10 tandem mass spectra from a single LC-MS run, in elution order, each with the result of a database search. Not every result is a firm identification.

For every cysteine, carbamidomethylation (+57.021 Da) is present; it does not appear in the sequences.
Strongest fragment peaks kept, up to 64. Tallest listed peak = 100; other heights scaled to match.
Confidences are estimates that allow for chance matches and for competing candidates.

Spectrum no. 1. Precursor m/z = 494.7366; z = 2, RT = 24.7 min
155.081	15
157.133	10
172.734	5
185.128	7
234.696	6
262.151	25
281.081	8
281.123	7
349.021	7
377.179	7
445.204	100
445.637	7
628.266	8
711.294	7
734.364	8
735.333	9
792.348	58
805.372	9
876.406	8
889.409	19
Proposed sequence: VPGGSVDDSR
Conf.: 0.90
Chemical formula: C39H65N13O17 | Error: -3.5 ppm | Backbone bonds with an ion: 5 of 9 | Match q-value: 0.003 | Organism: Hypsibius exemplaris | Precursor neutral mass: 987.459 Da | Residues the ladder does not order: G4-D7, S9-R10
Fragment ions: 445.204 y9^2 | 792.348 y8 | 262.151 y2 | 889.409 y9 | 155.081 internal-PG | 735.333 y7 | 377.179 y3

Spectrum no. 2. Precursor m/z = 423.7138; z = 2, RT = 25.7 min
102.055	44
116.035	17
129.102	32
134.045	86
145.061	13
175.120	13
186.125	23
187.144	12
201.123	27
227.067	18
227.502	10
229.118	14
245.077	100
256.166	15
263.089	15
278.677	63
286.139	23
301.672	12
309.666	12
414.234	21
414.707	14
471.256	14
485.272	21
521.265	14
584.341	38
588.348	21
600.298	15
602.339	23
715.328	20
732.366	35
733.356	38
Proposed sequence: no peptide assigned
Precursor neutral mass: 845.413 Da

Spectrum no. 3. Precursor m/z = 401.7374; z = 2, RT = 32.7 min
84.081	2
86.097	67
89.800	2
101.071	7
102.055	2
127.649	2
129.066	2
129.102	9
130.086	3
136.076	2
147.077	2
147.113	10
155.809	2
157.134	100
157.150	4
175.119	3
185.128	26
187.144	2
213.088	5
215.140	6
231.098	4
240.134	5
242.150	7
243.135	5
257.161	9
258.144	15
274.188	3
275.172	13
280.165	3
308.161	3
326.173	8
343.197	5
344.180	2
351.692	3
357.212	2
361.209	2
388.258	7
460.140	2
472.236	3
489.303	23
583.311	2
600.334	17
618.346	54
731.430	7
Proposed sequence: ALETLQK
Conf.: 0.50
Other possibilities: AIETLQK 0.50
Precursor neutral mass: 801.460 Da
Fragment ions (first sequence): 157.134 a2 | 86.097 Imm-L/I | 618.346 y5 | 185.128 b2 | 489.303 y4 | 600.334 y5-H2O | 258.144 y2-NH3 | 275.172 y2 | 147.113 y1 | 257.161 y2-H2O | 129.102 y1-H2O | 326.173 internal-LET-H2O | 242.150 internal-LQ | 731.430 y6 | 101.071 Imm-Q | 388.258 y3 | 215.140 internal-TL | 243.135 internal-LE | 213.088 internal-ET-H2O | 343.197 internal-TLQ | 231.098 internal-ET | 130.086 y1-NH3 | 187.144 internal-TL-CO | 344.180 internal-LET | 357.212 y6-H2O^2 | 102.055 Imm-E | 84.081 Imm-K-NH3

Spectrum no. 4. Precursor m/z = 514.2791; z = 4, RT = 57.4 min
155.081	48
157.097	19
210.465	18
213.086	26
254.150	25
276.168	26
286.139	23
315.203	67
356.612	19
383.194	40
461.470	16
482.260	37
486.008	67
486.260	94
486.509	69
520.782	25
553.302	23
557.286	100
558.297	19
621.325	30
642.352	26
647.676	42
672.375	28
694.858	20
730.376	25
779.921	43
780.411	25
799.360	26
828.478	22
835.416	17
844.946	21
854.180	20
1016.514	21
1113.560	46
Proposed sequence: IPGVEVAFKPDASANDKPAK
Conf.: 0.90
Chemical formula: C92H148N24O29 | Error: +1.4 ppm | Backbone bonds with an ion: 9 of 19 | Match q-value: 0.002 | Organism: Hypsibius exemplaris | Precursor neutral mass: 2053.087 Da | Residues the ladder does not order: P2-E5, D11-A14, N15-K17, P18-K20
Fragment ions: 557.286 y11^2 | 486.260 y19^4+i | 486.509 y19^4+2i | 486.008 y19^4 | 315.203 y3 | 1113.560 y11 | 779.921 y15^2 | 647.676 y19^3 | 383.194 internal-PGVE | 482.260 internal-PGVEV | 621.325 y12^2 | 672.375 y6 | 254.150 internal-PGV | 730.376 y14^2 | 553.302 internal-PGVEVA | 286.139 internal-GVE | 1016.514 y10 | 694.858 y13^2 | 835.416 y16-H2O^2

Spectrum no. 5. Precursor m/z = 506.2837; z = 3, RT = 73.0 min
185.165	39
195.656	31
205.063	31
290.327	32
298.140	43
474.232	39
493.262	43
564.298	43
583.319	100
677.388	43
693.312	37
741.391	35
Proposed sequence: TGVANAAGVVIATTSGK
Conf.: 0.90
Chemical formula: C64H113N19O23 | Error: +2.4 ppm | Backbone bonds with an ion: 4 of 16 | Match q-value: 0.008 | Organism: Hypsibius exemplaris | Precursor neutral mass: 1515.829 Da | Residues the ladder does not order: T1-V9, T13-K17
Fragment ions: 564.298 y6 | 493.262 y5 | 677.388 y7 | 741.391 b9

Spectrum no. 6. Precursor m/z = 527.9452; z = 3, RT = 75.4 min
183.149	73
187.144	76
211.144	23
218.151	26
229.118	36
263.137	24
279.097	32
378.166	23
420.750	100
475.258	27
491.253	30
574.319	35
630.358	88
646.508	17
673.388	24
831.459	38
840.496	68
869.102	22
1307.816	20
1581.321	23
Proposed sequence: IDYVIM(+15.99)GTVVQEAK
Conf.: 0.99
Chemical formula: C70H116N16O23S | Error: +1.1 ppm | Backbone bonds with an ion: 7 of 13 | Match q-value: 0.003 | Organism: Hypsibius exemplaris | Precursor neutral mass: 1580.814 Da | Residues the ladder does not order: I1-D2, Y3-V4, I5-M6, G7-T8, Q11-E12, A13-K14
Fragment ions: 831.459 y8 | 229.118 b2 | 574.319 y5 | 491.253 b4 | 475.258 y4 | 218.151 y2 | 673.388 y6 | 378.166 internal-DYV

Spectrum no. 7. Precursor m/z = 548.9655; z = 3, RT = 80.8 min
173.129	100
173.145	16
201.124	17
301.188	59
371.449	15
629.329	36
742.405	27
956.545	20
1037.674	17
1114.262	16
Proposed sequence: SISATTGATLLNVDPGK
Conf.: 0.90
Chemical formula: C70H121N19O26 | Error: +1.0 ppm | Backbone bonds with an ion: 5 of 16 | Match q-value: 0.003 | Organism: Hypsibius exemplaris | Precursor neutral mass: 1643.875 Da | Residues the ladder does not order: S1-I2, S3-A8, T9-L10, N12-D14, P15-K17
Fragment ions: 173.129 a2 | 301.188 y3 | 629.329 y6 | 742.405 y7 | 956.545 y9 | 201.124 b2

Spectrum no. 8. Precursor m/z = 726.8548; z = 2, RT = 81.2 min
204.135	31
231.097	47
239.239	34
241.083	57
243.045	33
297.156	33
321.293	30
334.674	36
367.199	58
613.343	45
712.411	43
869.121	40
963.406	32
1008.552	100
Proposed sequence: EEADPAQVFVYGK
Conf.: 0.90
Chemical formula: C66H97N15O22 | Error: +1.2 ppm | Backbone bonds with an ion: 5 of 12 | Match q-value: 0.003 | Organism: Hypsibius exemplaris | Precursor neutral mass: 1451.695 Da | Residues the ladder does not order: E1-D4, P5-Q7, F9-V10, G12-K13
Fragment ions: 1008.552 y9 | 367.199 y3 | 241.083 b2-H2O | 231.097 a2 | 613.343 y5 | 712.411 y6 | 297.156 internal-PAQ | 204.135 y2

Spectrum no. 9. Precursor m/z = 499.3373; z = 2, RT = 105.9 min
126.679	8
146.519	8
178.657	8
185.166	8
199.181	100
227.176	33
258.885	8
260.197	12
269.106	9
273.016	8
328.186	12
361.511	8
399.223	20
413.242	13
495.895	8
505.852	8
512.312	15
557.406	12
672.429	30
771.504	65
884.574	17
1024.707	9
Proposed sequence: LLVDLAILK
Conf.: 0.90
Chemical formula: C48H88N10O12 | Error: +1.7 ppm | Backbone bonds with an ion: 5 of 8 | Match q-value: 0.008 | Organism: Hypsibius exemplaris | Precursor neutral mass: 996.660 Da | Residues the ladder does not order: L5-I7, L8-K9
Fragment ions: 199.181 a2 | 771.504 y7 | 227.176 b2 | 672.429 y6 | 399.223 internal-VDLA | 884.574 y8 | 413.242 internal-DLAI | 557.406 y5 | 260.197 y2 | 328.186 internal-LVD

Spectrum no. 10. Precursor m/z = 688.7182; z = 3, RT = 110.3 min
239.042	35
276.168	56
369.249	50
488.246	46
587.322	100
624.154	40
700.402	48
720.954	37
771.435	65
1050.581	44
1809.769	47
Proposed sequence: ALLAVGGDGELPTVAIVPDTR
Conf.: 0.90
Chemical formula: C91H154N24O30 | Error: +3.1 ppm | Backbone bonds with an ion: 6 of 20 | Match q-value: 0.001 | Organism: Hypsibius exemplaris | Precursor neutral mass: 2063.133 Da | Residues the ladder does not order: A1-A4, V5-V14, P18-D19, T20-R21
Fragment ions: 587.322 y5 | 771.435 y7 | 276.168 y2 | 369.249 b4 | 700.402 y6 | 488.246 y4 | 1050.581 y10-H2O

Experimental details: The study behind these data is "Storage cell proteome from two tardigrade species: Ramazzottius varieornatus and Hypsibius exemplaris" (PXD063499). Species in the dataset: Ramazzottius varieornatus and Hypsibius exemplaris. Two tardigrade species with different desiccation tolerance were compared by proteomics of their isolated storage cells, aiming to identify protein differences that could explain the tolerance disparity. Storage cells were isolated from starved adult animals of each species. Storage cells from 100 starved adults per replicate isolated in HBSS, filtered (35 µm), processed with iST kit (lysis, trypsin digestion); nanoLC C18 120 min gradient, Orbitrap Exploris 480 with FAIMS (CV -45/-60), DDA HCD. Sample conditions: material: storage cells; treatment: starved 48 h. The digestion used trypsin. Data were collected with HCD fragmentation on Orbitrap Exploris 480.